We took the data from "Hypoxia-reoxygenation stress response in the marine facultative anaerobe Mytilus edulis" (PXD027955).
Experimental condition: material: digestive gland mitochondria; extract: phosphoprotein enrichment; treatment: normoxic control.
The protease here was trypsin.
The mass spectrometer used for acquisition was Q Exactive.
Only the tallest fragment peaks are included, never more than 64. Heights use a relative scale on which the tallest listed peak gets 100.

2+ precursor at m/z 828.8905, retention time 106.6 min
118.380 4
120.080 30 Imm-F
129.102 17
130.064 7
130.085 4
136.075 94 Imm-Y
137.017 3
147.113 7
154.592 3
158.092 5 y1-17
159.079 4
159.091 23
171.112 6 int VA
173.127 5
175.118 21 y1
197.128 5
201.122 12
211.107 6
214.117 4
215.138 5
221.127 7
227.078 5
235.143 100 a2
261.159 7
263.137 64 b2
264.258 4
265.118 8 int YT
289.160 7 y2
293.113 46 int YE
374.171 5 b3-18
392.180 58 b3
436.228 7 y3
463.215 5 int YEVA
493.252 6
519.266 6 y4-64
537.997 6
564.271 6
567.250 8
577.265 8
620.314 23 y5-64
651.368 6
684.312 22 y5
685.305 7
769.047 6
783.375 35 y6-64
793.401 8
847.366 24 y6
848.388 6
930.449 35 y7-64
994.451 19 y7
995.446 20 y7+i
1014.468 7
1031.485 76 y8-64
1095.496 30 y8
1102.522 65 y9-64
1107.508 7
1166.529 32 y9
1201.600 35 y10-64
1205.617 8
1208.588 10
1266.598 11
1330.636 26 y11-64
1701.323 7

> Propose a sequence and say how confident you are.
VYEVATFYTM[+15.9949]FNR
Posterior probability: 0.99

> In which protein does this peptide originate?
NDUFV2 (MEDL_39194, A0A8S3T3R2), residues 106 to 118.

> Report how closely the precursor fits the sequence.
Theoretical m/z = 828.8900, thus error = +0.6 ppm.